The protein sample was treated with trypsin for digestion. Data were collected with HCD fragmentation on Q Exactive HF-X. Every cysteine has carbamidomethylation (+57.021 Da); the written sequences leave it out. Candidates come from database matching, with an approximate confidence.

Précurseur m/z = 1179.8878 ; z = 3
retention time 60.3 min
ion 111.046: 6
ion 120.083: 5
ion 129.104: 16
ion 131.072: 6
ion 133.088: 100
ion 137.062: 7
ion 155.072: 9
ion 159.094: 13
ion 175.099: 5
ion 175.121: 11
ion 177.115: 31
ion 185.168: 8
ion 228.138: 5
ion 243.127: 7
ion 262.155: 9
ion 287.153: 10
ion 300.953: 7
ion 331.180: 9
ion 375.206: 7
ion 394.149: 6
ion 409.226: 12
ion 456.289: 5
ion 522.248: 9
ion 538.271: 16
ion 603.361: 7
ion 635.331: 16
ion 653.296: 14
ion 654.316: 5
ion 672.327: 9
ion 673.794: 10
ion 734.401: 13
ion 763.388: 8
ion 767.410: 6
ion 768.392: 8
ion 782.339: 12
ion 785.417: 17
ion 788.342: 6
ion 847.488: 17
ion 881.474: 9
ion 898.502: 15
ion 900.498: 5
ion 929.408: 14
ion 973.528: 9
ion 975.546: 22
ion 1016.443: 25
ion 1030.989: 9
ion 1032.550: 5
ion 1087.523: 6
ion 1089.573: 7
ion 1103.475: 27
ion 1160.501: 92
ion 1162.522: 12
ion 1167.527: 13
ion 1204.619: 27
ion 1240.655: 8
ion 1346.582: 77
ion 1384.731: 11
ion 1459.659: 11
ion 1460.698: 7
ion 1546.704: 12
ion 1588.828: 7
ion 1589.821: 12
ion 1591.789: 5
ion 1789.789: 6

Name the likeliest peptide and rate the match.
* VIKDFMLQGGDPTGTGMGGESIWGSSFEDEFSR	99%

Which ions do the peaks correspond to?
175.121 (y1); 262.155 (y2); 409.226 (y3); 538.271 (y4); 653.296 (y5); 782.339 (y6); 929.408 (y7); 1016.443 (y8); 1103.475 (y9); 1160.501 (y10); 1346.582 (y11); 673.794 (y11++); 1459.659 (y12); 1546.704 (y13); 1789.789 (y16); 1167.527 (y22++); 456.289 (b4); 603.361 (b5); 734.401 (b6); 847.488 (b7); 975.546 (b8); 1089.573 (b10); 1204.619 (b11); 1384.731 (b13-H2O); 1030.989 (b21-H2O++); 1087.523 (b22-H2O++); 185.168 (a2); 394.149 (int. DFM); 522.248 (int. KDFM); 120.083 (Imm-F); 159.094 (Imm-W)

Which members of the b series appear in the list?
b4, b5, b6, b7, b8, b10 and b11.

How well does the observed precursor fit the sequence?
We calculate m/z 1179.8694, so the error is +15.6 ppm.